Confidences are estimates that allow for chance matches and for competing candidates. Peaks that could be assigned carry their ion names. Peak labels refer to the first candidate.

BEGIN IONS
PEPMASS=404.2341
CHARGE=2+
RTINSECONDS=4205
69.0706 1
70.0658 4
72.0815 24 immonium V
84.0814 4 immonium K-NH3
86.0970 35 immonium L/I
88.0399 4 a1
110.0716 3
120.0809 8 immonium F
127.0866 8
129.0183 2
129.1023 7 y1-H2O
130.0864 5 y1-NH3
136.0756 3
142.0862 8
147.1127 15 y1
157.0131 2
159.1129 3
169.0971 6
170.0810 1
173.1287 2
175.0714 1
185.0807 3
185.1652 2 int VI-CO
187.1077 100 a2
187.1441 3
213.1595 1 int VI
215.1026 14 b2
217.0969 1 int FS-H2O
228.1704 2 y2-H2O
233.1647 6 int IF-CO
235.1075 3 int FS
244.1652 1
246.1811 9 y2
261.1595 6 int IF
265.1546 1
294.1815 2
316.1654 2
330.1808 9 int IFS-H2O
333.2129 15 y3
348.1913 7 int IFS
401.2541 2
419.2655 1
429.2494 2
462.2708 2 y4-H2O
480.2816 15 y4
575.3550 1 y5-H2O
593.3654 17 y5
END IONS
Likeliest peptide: DVIFSVK
How sure: very strong
Competing matches: none
Mods: none
Chemical formula: C38H62N8O11
Calculated mass: 806.4538 Da
Error: -0.2 ppm
Share of listed intensity explained: 83%
Bonds covered: 5 of 6
From protein: Pyruvate dehydrogenase E1 component subunit beta (pdhb, A0A8P4KJZ4)
Location: 349-355
Residues whose order the peaks leave open: D1-V2

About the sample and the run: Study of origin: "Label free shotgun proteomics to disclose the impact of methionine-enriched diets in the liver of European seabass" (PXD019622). The sample under study is from Dicentrarchus labrax. Recorded for this sample: material: liver; time: 85 days of feeding. Proteins were digested with trypsin. Instrument | Q Exactive.